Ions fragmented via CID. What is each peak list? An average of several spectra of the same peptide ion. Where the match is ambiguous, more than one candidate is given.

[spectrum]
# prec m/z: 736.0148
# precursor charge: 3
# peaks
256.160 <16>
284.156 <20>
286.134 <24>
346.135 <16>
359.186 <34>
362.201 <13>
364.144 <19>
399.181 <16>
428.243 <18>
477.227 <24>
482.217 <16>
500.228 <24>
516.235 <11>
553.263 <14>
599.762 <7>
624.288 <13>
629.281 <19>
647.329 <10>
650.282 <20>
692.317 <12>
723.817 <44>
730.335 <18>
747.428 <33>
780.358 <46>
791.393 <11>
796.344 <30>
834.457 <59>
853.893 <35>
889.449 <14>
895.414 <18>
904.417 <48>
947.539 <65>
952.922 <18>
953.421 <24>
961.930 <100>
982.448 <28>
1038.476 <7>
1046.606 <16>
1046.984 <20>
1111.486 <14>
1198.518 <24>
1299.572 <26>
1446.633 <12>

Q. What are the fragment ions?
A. 359.19 [y3 +PDK] | 553.26 [y5 +GH] | 796.34 [y7 +NE] | 895.41 [y8 +V] | 982.45 [y9 +S] | 1111.49 [y10 +E] | 1198.52 [y11 +S] | 599.76 [y11++] | 1299.57 [y12 +T] | 650.28 [y12++] | 1446.63 [y13 +F] | 723.82 [y13++] | 780.36 [y14++ +L] | 853.89 [y15++ +F] | 904.42 [y16++ +T] | 961.93 [y17++ +D] | 1046.98 [y19++ +GL] | 284.16 [b3 +[+42.0106]-AGL] | 399.18 [b4 +D] | 500.23 [b5 +T] | 952.92 [y17-H2O++] | 953.42 [y17-NH3++] | 1038.48 [y19-NH3++] | 482.22 [b5-H2O] | 629.28 [b6-H2O] | 256.16 [a3] | 730.34 [precursor-NH3+++] | 286.13 [GLD internal] | 346.14 [DTF-H2O internal] | 362.20 [TFL internal] | 364.14 [DTF internal] | 477.23 [LDTF internal]

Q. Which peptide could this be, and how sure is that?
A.
- [+42.0106]-AGLDTFLFTSESVNEGHPDK	99%

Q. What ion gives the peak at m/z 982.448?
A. The peak at m/z 982.448 is the ion y9, which here means the last 9 residues (SVNEGHPDK), charge 1+.

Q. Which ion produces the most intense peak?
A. The ion observed at m/z 961.930 is y17++. It represents the last 17 residues (DTFLFTSESVNEGHPDK), charge 2+.

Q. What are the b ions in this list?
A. b3, b4 and b5.